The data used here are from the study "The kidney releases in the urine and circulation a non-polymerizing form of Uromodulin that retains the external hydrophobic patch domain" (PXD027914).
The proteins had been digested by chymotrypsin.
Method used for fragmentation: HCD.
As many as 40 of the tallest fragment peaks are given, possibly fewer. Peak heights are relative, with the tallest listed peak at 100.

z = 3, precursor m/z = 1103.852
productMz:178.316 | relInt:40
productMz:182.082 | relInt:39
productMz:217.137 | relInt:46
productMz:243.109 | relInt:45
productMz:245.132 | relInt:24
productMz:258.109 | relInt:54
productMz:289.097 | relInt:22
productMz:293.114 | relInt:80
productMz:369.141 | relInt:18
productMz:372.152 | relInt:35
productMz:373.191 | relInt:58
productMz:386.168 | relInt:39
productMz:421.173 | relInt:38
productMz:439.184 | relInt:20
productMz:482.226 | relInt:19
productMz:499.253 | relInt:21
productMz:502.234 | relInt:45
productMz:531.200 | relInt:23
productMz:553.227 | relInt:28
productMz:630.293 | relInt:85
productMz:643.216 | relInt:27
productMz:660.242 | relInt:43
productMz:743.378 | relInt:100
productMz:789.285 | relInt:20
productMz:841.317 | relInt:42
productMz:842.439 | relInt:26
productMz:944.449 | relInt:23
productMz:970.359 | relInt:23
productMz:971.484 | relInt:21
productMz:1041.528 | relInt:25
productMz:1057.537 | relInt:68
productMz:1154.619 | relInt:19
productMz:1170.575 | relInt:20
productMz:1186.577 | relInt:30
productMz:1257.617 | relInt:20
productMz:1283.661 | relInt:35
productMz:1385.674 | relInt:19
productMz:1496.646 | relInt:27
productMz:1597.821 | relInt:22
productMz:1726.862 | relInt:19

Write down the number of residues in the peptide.
Its length is 27 residues.

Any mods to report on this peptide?
Yes, record carbamidomethylation on C22.

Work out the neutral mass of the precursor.
That works out to 3308.534 Da: (m/z − 1.00728) × 3.

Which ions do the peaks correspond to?
y1 +Y 182.08; y3 +QE 439.18; y4 +N 553.23; y6 +C[+57.0215]Q 841.32; y7 +E 970.36; y11 1496.65; b2 +MI 245.13; b3 +Q 373.19; b4 +E 502.23; b5 +Q 630.29; b6 +I 743.38; b8 +SN 944.45; b9 +L 1057.54; b10 +E 1186.58; b11 +A 1257.62; b12 +Q 1385.67; y2-H2O 293.11; y3-H2O 421.17; a2 217.14; int QN 243.11; int QE 258.11; int C[+57.0215]Q 289.10; int NQE 372.15; int QEQ 386.17; int IQEQ 499.25; int C[+57.0215]QNQ 531.20

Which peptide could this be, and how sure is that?
- MIQEQISNLEAQITDVRQEIEC[+57.0215]QNQEY (99%)

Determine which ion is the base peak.
The peak at m/z 743.378 comes from b6, that is, the first 6 residues (MIQEQI), charge 1+.

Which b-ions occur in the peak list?
b2, b3, b4, b5, b6, b8, b9, b10, b11 and b12.

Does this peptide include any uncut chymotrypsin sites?
1, namely after L9.